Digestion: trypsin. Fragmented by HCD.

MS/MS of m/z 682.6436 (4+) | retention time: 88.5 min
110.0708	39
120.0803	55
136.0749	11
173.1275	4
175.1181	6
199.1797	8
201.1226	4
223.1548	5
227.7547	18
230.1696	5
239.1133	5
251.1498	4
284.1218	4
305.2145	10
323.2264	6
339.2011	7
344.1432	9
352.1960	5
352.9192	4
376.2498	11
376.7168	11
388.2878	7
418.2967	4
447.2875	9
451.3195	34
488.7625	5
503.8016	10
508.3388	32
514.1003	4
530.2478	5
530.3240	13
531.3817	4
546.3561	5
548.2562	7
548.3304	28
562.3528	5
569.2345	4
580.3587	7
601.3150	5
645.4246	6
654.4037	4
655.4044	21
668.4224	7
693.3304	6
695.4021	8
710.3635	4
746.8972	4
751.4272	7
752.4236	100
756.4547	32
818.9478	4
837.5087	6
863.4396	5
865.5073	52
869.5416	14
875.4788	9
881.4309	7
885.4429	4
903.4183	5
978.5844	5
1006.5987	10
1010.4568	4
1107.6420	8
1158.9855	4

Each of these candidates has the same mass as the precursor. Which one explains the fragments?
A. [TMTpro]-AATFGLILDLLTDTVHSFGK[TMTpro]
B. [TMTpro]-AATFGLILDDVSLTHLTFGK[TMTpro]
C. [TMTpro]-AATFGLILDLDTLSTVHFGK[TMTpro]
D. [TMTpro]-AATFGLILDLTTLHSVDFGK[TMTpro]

B, [TMTpro]-AATFGLILDDVSLTHLTFGK[TMTpro]. Count of matched b and y ions: 12 for A, 17 for B, 12 for C and 12 for D.

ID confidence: 99%
Identified fragments: 110.0708 is immonium H; 120.0803 is immonium F; 173.1275 is SL-CO internal; 201.1226 is SL internal; 223.1548 is HL-CO internal; 239.1133 is TH internal; 251.1498 is HL internal; 305.2145 is whole tag; 344.1432 is LDD internal; 352.1960 is LTH internal; 376.2498 is b1; 447.2875 is b2; 451.3195 is y1; 503.8016 is y6 2+; 508.3388 is y2; 530.3240 is b3-H2O; 548.3304 is b3; 655.4044 is y3; 695.4021 is b4; 752.4236 is b5; 756.4547 is y4; 818.9478 is y12 2+; 837.5087 is a6; 865.5073 is b6; 869.5416 is y5; 875.4788 is y13 2+; 978.5844 is b7; 1006.5987 is y6; 1107.6420 is y7